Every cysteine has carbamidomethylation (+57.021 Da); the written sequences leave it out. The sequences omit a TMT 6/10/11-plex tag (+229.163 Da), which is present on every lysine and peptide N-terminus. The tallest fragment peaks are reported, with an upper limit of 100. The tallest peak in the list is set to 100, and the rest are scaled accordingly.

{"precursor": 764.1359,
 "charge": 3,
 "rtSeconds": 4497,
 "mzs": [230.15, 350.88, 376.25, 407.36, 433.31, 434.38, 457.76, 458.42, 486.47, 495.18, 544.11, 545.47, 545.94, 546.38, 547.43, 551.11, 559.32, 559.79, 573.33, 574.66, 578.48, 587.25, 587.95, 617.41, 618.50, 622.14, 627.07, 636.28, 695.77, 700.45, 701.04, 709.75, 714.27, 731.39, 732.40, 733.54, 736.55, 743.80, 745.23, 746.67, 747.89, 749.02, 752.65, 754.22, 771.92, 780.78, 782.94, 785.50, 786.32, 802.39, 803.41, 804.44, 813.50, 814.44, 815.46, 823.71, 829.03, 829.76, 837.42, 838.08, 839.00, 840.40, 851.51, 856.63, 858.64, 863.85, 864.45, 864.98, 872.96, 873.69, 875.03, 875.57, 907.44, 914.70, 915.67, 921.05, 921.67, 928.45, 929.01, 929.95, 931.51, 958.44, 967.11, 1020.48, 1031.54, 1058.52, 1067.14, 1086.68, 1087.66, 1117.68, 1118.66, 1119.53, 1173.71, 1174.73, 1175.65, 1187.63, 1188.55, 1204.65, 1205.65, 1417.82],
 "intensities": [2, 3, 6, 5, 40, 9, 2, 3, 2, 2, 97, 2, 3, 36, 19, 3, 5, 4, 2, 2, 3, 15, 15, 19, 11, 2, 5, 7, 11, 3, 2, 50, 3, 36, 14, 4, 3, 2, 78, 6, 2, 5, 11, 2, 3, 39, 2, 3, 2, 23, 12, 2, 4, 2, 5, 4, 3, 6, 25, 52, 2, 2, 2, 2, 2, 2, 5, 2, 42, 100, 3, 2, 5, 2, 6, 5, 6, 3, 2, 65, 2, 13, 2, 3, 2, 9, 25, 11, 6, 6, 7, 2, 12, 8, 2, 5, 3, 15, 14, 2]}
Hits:
#1 KLLTGDSPFAANALGK (0.99)
PTMs: only the fixed ones | Calculated monoisotopic mass: 2289.3665 Da | Protein's organism: Escherichia coli | Observed mass: 2289.386 Da
Matched peaks: b2^2+ at 350.88 | y1 at 376.25 | b3^2+ at 407.36 | y2 at 433.31 | y2 iso1 at 434.38 | b6^2+ at 544.11 | y3 at 546.38 | b7^2+ or b1 at 587.25 | y4 at 617.41 | b2 at 700.45 | b9^2+ at 709.75 | y5 at 731.39 | y5 iso1 at 732.40 | b10^2+ at 745.23 | b11^2+ at 780.78 | y6 at 802.39 | y6 iso1 at 803.41 | b3 at 813.50 | b3 iso1 at 814.44 | b12^2+ at 837.42 | b13^2+ at 872.96 | b14^2+ at 929.95 | b15^2+ at 958.44 | b6 at 1086.68 | b6 iso1 at 1087.66 | y9 at 1117.68 | b7 at 1173.71 | b7 iso1 at 1174.73 | y10-17 at 1187.63 | y10-17 iso1 at 1188.55 | y10 at 1204.65 | y10 iso1 at 1205.65 | b9 at 1417.82

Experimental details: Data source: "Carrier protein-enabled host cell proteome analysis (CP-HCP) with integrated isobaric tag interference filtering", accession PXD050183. Origin (species): Escherichia coli. Sample conditions: strain: DH5-alpha; material: cell lysate digest; medium: LB broth. Proteins were subjected to digestion with trypsin. The instrument in this experiment was Orbitrap Fusion; ions were fragmented by CID. The fragment scans are low resolution (about ±0.5 m/z).